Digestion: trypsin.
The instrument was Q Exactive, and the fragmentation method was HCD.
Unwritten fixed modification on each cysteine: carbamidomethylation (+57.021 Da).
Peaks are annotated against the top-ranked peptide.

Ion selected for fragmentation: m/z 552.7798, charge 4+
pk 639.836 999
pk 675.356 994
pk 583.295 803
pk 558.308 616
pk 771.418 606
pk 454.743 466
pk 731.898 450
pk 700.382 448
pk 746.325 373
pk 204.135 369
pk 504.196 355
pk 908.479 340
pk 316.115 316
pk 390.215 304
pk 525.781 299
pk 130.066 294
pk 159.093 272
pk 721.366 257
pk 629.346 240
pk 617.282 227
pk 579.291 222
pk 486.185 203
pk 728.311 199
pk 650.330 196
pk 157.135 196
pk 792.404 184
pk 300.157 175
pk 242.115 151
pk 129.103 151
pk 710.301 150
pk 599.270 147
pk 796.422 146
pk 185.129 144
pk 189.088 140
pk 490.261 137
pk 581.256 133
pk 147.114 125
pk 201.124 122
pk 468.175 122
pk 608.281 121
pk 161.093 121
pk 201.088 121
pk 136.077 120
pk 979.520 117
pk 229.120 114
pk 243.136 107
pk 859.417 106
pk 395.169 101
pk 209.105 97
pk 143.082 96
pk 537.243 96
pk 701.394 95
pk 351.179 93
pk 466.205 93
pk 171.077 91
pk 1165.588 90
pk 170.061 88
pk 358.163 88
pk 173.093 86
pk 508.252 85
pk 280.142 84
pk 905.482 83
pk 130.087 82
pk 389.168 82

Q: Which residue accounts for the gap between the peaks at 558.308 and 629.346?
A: Gap 71.038: alanine (A), residue mass 71.037.

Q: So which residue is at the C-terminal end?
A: Lysine (K).

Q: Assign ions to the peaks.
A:
129.103: y1-H2O
130.087: y1-NH3
143.082: int. AA
147.114: y1
157.135: int. LA-CO
159.093: imm(W)
161.093: a2
171.077: b2-H2O
173.093: int. TA
185.129: int. LA
189.088: b2
201.088: int. AE
201.124: int. DI-CO
204.135: y2
209.105: int. AH
229.120: int. DI
242.115: b3-H2O
243.136: int. IE
280.142: int. AAH
300.157: int. ALD
316.115: int. AED
351.179: int. AAHA
358.163: int. EDI
389.168: b4
390.215: y3
395.169: int. DAAH
454.743: y9(2+)
486.185: b5-H2O
490.261: y10(2+)
504.196: b5
525.781: y11(2+)
558.308: y5
583.295: y12(2+)
599.270: b6-H2O
617.282: b6
629.346: y6
639.836: y13(2+)
650.330: y19(3+)
675.356: y14(2+)
700.382: y7
728.311: b7-H2O
731.898: y15(2+)
746.325: b7
771.418: y8
796.422: y16(2+)
859.417: b8
908.479: y9
979.520: y10
1165.588: y12

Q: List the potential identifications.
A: STAEDIELALDAAHAAAPAWGK, probability 0.99